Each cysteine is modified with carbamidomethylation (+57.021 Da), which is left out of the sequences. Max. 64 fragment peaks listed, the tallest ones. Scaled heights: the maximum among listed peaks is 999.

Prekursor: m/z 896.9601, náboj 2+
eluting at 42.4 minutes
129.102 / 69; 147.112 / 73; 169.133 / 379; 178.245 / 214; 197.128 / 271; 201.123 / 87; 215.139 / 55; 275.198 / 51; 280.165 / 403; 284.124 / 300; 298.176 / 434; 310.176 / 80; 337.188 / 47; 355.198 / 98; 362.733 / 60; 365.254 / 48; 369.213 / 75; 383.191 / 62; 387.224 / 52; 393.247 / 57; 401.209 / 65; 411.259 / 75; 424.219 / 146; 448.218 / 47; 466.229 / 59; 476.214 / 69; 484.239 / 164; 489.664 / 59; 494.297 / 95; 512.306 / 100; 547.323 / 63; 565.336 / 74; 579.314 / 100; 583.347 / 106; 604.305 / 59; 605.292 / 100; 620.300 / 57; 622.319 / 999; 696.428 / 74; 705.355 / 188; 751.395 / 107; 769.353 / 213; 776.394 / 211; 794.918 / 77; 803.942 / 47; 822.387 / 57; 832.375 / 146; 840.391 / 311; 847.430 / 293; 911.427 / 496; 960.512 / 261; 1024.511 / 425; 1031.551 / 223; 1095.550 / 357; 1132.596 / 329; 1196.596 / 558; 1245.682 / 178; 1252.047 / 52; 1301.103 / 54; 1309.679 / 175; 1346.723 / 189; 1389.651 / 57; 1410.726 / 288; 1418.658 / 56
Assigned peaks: 147.112 [y(1) +K] | 310.176 [y(2) +Y] | 424.219 [y(3) +N] | 622.319 [y(5) +PT] | 769.353 [y(6) +M[Oxidation]] | 840.391 [y(7) +A] | 911.427 [y(8) +A] | 1024.511 [y(9) +L] | 1095.550 [y(10) +A] | 1196.596 [y(11) +T] | 1309.679 [y(12) +L] | 1410.726 [y(13) +T] | 284.124 [b(3) +GEP] | 383.191 [b(4) +V] | 484.239 [b(5) +T] | 129.102 [y(1)-H2O] | 604.305 [y(5)-H2O] | 605.292 [y(5)-NH3] | 705.355 [y(6)-CH4SO] | 776.394 [y(7)-CH4SO] | 822.387 [y(7)-H2O] | 847.430 [y(8)-CH4SO] | 960.512 [y(9)-CH4SO] | 1031.551 [y(10)-CH4SO] | 1132.596 [y(11)-CH4SO] | 1245.682 [y(12)-CH4SO] | 1346.723 [y(13)-CH4SO] | 794.918 [y(15)-H2O++] | 466.229 [b(5)-H2O] | 579.314 [b(6)-H2O] | 751.395 [b(8)-H2O] | 355.198 [a(4)] | 169.133 [int. PV-CO] | 197.128 [int. PV] | 201.123 [int. VT] | 215.139 [int. TL] | 280.165 [int. PVT-H2O] | 298.176 [int. PVT] | 387.224 [int. TLTA] | 411.259 [int. PVTL] | 476.214 [int. PTNY] | 512.306 [int. PVTLT] | 583.347 [int. PVTLTA]
Peptide: GEPVTLTALAAM[Oxidation]PTNYK (99%)
PTMs: oxidation on M12
Elemental formula: C79H129N19O26S
Cleavages seen: 13 of 16
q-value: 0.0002
Precursor neutral mass: 1791.906 Da

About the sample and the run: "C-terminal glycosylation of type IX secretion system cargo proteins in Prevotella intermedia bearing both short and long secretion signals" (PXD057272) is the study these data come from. Derived from Prevotella intermedia ATCC 25611 = DSM 20706. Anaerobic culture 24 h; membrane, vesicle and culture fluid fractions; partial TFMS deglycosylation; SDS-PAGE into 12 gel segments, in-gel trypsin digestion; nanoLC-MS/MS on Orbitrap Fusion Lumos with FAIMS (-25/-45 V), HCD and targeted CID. Recorded for this sample: strain: ATCC 25611; medium: brain-heart infusion and tryptic soy broth with hemin, vitamin K and cysteine; time: 24 h growth. The digesting enzyme was trypsin. Fragmentation: HCD; instrument: Orbitrap Fusion Lumos.